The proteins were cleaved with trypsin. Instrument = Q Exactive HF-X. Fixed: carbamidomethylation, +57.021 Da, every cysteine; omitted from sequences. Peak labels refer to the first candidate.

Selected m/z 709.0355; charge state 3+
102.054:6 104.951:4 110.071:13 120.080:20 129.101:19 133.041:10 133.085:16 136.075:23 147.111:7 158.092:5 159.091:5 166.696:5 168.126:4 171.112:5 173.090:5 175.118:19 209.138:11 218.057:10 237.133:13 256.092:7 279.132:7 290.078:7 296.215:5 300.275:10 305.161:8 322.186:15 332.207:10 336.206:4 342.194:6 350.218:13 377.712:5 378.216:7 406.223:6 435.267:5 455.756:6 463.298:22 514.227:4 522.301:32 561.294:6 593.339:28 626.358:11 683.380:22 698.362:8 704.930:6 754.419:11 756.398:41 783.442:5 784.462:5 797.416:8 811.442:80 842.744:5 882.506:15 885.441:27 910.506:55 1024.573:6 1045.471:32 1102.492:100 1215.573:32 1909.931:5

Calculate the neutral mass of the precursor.
2124.085 Da [(m/z − 1.00728) × 3].

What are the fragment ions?
m/z 175.118: y1
m/z 322.186: y2
m/z 435.267: y3
m/z 522.301: y4
m/z 593.339: y5
m/z 756.398: y6
m/z 885.441: y7
m/z 1045.471: y8
m/z 1102.492: y9
m/z 1215.573: y10
m/z 237.133: b2
m/z 350.218: b3
m/z 463.298: b4
m/z 626.358: b5
m/z 683.380: b6
m/z 342.194: b6^2+
m/z 754.419: b7
m/z 377.712: b7^2+
m/z 811.442: b8
m/z 406.223: b8^2+
m/z 910.506: b9
m/z 455.756: b9^2+
m/z 158.092: y1-NH3
m/z 305.161: y2-NH3
m/z 514.227: y8-H2O^2+
m/z 332.207: b3-H2O
m/z 209.138: a2
m/z 783.442: a8
m/z 171.112: int. IG
m/z 218.057: int. GC
m/z 290.078: int. CE
m/z 102.054: imm E
m/z 110.071: imm H
m/z 120.080: imm F
m/z 133.041: imm C(cam)
m/z 136.075: imm Y

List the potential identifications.
HVIIYGAGVIGCEYASIFR (confidence 99%)

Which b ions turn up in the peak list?
b2, b3, b4, b5, b6, b7, b8 and b9.

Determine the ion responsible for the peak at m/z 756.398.
The signal at m/z 756.398 is annotated y6: the last 6 residues (YASIFR), charge 1+.

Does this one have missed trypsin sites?
No site was missed.

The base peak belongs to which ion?
You are looking at y9 at m/z 1102.492, which corresponds to the last 9 residues (GCEYASIFR), charge 1+.